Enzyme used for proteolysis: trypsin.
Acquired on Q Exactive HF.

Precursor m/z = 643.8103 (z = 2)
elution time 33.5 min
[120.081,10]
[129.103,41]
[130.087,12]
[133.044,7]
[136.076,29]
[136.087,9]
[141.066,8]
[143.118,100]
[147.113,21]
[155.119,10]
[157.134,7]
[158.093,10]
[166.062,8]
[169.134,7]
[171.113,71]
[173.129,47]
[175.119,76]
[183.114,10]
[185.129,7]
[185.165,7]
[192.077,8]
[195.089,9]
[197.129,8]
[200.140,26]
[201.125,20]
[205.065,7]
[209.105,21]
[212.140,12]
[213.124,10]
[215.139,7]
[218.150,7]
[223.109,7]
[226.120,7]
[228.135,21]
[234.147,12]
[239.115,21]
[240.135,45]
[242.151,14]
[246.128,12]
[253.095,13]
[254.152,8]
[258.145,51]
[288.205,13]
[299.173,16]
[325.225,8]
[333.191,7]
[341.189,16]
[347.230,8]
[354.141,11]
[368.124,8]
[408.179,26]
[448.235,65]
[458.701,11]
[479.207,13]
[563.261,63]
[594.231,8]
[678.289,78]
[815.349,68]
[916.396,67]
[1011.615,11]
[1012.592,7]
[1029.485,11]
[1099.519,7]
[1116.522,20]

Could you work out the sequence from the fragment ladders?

Charge 2+ and m/z 643.8103 put the neutral mass of the precursor at 1285.606 Da.

The y series goes from the C-terminus, and its starting value is water plus a proton (19.018):
y1 175.119: +156.101 = R
y2 288.205: +113.086 = L/I
y3 448.235: +160.030 = C(+57.02)
y4 563.261: +115.026 = D
y5 678.289: +115.028 = D
y6 815.349: +137.060 = H
y7 916.396: +101.047 = T
y8 1029.485: +113.089 = L/I
y9 1116.522: +87.037 = S
From the end of the y ladder to the whole peptide (MH+): 170.09 = tentatively A + V, or G + L/I, order unknown

b series, N-terminal end first, starting from the mass of a proton (1.007):
b2 171.113: +170.106 = tentatively A + V, or G + L/I, order unknown
b3 258.145: +87.032 = S

The steps fix <170.106>SLTHDDC(cam)LR, where a mass stands for residues that they leave open. Mass does not tell L from I, so L stands for either.

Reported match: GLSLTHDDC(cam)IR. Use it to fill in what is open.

Gap 170.106 -> GL (170.106)
Calculated mass 1285.608 Da; observed 1285.606 Da.

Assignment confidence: very strong, 99%
Annotated peaks: 133.044: imm C(cam), 143.118: a2, 158.093: y1-NH3, 171.113: b2, 173.129: LS-CO internal, 175.119: y1, 183.114: LS-H2O internal, 197.129: LT-H2O internal, 201.125: LS internal, 215.139: LT internal, 239.115: TH internal, 240.135: b3-H2O, 253.095: HD internal, 258.145: b3, 288.205: y2, 354.141: THD internal, 408.179: y6^2, 448.235: y3, 458.701: y7^2, 563.261: y4, 678.289: y5, 815.349: y6, 916.396: y7, 1029.485: y8, 1116.522: y9